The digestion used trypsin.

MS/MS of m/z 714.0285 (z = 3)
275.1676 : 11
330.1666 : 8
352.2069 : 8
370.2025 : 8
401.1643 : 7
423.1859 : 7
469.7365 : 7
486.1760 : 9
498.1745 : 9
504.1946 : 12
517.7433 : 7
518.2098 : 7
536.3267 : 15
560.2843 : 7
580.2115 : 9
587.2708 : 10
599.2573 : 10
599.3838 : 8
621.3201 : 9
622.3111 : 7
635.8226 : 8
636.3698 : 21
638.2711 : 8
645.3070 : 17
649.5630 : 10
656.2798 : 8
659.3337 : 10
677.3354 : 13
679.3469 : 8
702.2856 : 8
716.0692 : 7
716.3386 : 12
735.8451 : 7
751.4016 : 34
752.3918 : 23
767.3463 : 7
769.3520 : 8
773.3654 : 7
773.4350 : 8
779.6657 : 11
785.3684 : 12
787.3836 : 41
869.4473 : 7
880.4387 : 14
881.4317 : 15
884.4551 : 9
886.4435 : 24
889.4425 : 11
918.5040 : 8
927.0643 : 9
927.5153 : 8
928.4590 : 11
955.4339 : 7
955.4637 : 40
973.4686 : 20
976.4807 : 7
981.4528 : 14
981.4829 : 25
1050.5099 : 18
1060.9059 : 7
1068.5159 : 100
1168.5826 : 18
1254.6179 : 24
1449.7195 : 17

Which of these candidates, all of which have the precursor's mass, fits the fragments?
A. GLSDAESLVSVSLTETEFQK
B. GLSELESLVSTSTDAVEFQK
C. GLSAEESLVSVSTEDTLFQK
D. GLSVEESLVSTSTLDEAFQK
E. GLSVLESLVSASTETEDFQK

Selected: C, GLSAEESLVSVSTEDTLFQK.

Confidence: 99%
Fragment ions: 275.1676 -> y2 | 330.1666 -> int ESL | 587.2708 -> b6 | 636.3698 -> y5 | 656.2798 -> b7-H2O | 677.3354 -> y12(2+) | 751.4016 -> y6 | 787.3836 -> b8 | 880.4387 -> y7 | 886.4435 -> b9 | 955.4637 -> b10-H2O | 973.4686 -> b10 | 976.4807 -> y18-H2O(2+) | 981.4829 -> y8 | 1050.5099 -> y9-H2O | 1068.5159 -> y9 | 1254.6179 -> y11 | 1449.7195 -> y13-NH3